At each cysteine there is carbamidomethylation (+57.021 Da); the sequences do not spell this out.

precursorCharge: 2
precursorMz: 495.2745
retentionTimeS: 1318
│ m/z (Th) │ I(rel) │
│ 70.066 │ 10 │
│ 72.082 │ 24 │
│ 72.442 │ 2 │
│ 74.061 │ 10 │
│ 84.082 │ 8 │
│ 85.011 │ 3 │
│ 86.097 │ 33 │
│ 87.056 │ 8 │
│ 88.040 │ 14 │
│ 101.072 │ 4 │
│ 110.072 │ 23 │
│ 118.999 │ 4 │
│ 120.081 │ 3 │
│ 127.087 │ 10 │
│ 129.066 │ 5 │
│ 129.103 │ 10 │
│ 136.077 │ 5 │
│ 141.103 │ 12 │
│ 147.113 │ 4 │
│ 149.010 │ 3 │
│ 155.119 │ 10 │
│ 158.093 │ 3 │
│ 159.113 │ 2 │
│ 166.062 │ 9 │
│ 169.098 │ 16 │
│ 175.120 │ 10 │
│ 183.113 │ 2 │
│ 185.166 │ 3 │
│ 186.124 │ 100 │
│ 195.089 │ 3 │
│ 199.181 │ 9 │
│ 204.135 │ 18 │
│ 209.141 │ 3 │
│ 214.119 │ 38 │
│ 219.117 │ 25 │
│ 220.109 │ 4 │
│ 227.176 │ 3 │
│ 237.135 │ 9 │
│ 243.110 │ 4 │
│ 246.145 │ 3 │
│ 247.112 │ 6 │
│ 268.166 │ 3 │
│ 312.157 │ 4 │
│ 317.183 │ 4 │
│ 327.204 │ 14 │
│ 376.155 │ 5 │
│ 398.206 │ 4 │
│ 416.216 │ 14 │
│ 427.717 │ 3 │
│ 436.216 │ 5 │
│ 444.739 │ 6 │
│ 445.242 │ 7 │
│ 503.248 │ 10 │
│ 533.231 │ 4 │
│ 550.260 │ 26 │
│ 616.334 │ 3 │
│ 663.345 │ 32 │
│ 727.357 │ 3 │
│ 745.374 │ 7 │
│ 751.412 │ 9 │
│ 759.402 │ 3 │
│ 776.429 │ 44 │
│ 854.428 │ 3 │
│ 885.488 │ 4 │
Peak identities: {"72.082": "imm. V", "86.097": "imm. L/I", "87.056": "a1", "158.093": "y1-NH3", "175.120": "y1", "186.124": "a2", "199.181": "int. LI-CO", "214.119": "b2", "227.176": "int. LI", "327.204": "b3", "436.216": "y4", "533.231": "y5-NH3", "550.260": "y5", "663.345": "y6", "759.402": "y7-NH3", "776.429": "y7"}
Call: NVLINSSSR, almost certain
PTMs: none
Chemical formula: C40H72N14O15
Monoisotopic mass: 988.5302 Da
Precursor mass error: +4.3 ppm
Bond coverage: 5 of 8
Protein: 3-oxoacyl-(Acyl-carrier-protein) synthase, KASII (KsCSTR_20960, A0A6G7GPN6)
Protein positions: 391-399
Organism: Kuenenia stuttgartiensis
Observed mass: 988.534 Da
Another precursor seems to contribute: M(+15.99)VEISPDGK (2+), giving y1 147.113, y2 204.135, b2 247.112, b3 376.155, y4 416.216, y5 503.248, y6 616.334, y7 745.374

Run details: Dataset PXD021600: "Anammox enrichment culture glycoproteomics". Species in the dataset: Candidatus Kuenenia stuttgartensis and Candidatus Brocadia sapporoensis. Proteins were proteolysed with trypsin. The mass spectrometer used was Q Exactive, with HCD as the fragmentation method.